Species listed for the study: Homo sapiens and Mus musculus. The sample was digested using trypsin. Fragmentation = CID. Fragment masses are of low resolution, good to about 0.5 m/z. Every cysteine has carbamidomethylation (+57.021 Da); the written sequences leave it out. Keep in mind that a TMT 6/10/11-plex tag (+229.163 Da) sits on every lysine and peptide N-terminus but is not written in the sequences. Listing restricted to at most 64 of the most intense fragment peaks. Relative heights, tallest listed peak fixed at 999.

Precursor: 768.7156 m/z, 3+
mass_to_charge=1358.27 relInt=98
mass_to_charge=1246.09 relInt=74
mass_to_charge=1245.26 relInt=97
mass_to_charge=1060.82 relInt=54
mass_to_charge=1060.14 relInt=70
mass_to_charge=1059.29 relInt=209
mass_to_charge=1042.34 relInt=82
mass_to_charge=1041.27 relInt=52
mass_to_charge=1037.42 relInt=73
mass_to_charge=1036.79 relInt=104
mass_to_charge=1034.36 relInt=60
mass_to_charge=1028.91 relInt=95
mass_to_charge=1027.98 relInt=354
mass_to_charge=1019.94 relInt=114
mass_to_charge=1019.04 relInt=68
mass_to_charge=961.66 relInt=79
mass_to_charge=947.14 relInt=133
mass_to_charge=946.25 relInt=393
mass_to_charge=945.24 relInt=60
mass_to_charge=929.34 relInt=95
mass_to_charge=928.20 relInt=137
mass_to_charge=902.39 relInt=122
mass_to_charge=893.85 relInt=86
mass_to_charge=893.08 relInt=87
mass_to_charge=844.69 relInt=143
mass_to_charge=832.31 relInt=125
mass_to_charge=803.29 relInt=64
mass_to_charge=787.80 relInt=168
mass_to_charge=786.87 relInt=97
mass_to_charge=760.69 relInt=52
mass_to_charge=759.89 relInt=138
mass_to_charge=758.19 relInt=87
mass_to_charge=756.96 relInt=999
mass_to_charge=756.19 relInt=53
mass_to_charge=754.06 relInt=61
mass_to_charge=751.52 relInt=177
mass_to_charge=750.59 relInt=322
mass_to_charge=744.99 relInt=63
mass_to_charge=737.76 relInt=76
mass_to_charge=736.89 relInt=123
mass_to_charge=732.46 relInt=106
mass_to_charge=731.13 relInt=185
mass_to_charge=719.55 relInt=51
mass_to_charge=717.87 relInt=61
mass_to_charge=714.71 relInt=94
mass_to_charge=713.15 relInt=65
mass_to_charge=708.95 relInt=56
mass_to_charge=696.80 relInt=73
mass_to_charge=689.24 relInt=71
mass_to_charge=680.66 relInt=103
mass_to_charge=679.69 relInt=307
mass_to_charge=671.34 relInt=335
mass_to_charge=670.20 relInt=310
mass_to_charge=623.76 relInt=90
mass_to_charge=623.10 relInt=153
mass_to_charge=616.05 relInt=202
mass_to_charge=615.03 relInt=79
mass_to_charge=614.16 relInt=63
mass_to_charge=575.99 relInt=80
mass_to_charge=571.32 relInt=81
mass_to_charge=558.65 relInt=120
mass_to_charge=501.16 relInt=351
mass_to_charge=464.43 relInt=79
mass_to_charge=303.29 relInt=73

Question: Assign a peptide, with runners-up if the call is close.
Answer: NQVVSSTNGELNTDDPTAGR
Certainty: secure

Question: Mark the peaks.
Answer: y5 501.16, y6 616.05, y7 731.13, y8 832.31, y9 946.25, b3 571.32, b4 670.20, b5 756.96, b7 945.24, b9^2 558.65, b11^2 679.69, b12^2 736.89, b13^2 787.80, b14^2 844.69, b15^2 902.39, b18^2 1036.79, y7-H2O 713.15, b18-H2O^2 1027.98, y12^2 or b10^2 623.10, y9-H2O or b7-NH3 928.20, b8-NH3 or y10-NH3 1042.34, y10 or b8 1059.29, y12 or b10 1245.26, y9+i 947.14

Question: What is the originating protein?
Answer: Casein kinase I isoform gamma-3 (Csnk1g3, Q8C4X2, Mus musculus), residues 362 to 381 (other genes whose proteins hold it: 1).

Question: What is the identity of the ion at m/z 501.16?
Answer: m/z 501.16 is assigned as y5, that is, the last 5 residues (PTAGR), charge 1+.

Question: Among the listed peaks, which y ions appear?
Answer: y5, y6, y7, y8 and y9.

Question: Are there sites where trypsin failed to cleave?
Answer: None present.